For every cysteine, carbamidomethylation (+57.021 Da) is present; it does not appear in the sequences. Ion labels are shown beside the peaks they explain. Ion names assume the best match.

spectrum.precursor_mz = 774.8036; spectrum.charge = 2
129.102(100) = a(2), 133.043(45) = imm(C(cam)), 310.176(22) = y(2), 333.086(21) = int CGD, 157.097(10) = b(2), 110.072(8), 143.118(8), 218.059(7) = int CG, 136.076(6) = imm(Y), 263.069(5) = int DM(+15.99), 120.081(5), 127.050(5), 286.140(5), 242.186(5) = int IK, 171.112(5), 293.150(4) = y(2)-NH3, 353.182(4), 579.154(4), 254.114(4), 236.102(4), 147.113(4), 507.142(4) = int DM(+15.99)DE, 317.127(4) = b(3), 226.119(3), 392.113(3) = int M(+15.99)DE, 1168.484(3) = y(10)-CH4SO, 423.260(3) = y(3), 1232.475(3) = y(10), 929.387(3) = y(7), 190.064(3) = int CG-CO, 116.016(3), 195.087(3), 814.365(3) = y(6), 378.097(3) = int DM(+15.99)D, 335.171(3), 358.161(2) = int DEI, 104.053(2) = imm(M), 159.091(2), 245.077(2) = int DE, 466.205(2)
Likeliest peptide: GVCGDMDM(+15.99)DEIKY (prob. 0.99)
Molecular formula: C62H97N15O25S3; Share of listed intensity explained: 79%; Bond coverage: 6 of 12; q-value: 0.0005; Observed mass: 1547.593 Da

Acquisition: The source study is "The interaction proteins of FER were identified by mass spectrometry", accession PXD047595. The biological material was derived from Arabidopsis thaliana. The digestion used trypsin. The spectra come from Q Exactive Plus, and fragmentation was by HCD.